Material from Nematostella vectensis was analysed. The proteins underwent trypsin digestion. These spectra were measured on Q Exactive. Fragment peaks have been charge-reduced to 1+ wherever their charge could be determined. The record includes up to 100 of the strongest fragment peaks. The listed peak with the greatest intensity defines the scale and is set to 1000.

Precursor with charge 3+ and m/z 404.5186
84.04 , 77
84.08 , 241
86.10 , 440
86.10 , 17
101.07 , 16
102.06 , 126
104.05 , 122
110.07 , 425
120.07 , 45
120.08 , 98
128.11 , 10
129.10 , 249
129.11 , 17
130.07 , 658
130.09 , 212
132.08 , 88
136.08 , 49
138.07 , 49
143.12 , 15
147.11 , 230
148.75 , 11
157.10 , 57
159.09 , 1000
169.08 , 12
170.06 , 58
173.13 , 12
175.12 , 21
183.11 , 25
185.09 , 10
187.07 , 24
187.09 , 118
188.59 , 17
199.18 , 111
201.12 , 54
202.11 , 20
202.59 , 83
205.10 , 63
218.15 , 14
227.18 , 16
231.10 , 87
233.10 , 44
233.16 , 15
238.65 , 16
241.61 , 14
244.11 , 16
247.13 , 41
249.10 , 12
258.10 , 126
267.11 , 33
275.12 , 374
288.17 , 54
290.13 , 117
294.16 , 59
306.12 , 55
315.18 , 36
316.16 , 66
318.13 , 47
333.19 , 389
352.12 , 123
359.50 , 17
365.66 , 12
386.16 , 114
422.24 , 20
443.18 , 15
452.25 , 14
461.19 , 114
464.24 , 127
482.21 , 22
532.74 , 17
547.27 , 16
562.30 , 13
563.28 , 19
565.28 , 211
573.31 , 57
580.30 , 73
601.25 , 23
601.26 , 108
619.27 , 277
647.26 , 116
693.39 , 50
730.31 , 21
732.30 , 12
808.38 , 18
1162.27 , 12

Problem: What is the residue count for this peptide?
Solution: Its length is 9 residues.

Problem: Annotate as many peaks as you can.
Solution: 147.11 y1, 333.19 y2, 464.24 y3, 565.28 y4, 808.38 y6, 275.12 b2, 138.07 b2 2+, 202.59 b3 2+, 461.19 b4, 231.10 b4 2+, 647.26 b5, 129.10 y1-H2O, 130.09 y1-NH3, 315.18 y2-H2O, 316.16 y2-NH3, 547.27 y4-H2O, 386.16 b3-H2O, 443.18 b4-H2O, 365.66 b6-H2O 2+, 247.13 a2, 619.27 a5, 187.07 internal-EG, 205.10 internal-TM-CO, 233.10 internal-TM, 244.11 internal-GW, 249.10 internal-HE-H2O, 267.11 internal-HE, 290.13 internal-MW-CO, 318.13 internal-MW, 84.04 immonium E-H2O, 84.08 immonium K-NH3, 102.06 immonium E, 104.05 immonium M, 110.07 immonium H, 159.09 immonium W

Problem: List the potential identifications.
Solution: HHEGWTMWK 0.99

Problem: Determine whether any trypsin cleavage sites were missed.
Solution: None.

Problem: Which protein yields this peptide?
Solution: alpha-L-fucosidase (NEMVEDRAFT_v1g120822, A7SJT4), residues 127 to 135; it is shared, with other genes numbering 1.

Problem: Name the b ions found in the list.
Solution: b2, b3, b4 and b5.